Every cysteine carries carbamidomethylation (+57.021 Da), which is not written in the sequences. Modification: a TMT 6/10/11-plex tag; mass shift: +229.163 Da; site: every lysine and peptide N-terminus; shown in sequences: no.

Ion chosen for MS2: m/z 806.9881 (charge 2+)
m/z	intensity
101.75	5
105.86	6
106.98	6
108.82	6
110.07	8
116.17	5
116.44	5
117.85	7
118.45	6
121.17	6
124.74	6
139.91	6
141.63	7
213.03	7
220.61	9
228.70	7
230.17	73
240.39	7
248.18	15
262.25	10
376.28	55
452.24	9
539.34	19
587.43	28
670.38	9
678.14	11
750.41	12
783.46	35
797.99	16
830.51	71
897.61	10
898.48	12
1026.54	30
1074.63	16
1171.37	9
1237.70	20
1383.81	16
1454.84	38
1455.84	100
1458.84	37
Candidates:
  KGADIMYK	near certain
PTMs: only the fixed ones
Molecular formula: C65[13C]12H128N13[15N]3O18S
Explained intensity: 50%
Bond coverage: 6 of 7
Precursor neutral mass: 1611.962 Da
Identified fragments: 376.28 (y1), 539.34 (y2), 670.38 (y3), 783.46 (y4), 898.48 (y5), 1026.54 (y7), 587.43 (b1), 830.51 (b4), 1074.63 (b6), 1237.70 (b7), 797.99 (precursor-H2O++), 230.17 (intact tag)

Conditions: The sample material stems from Felis catus. Experimental condition: material: kidney cortex. The sample was digested using trypsin. MS instrument: Orbitrap Fusion Lumos.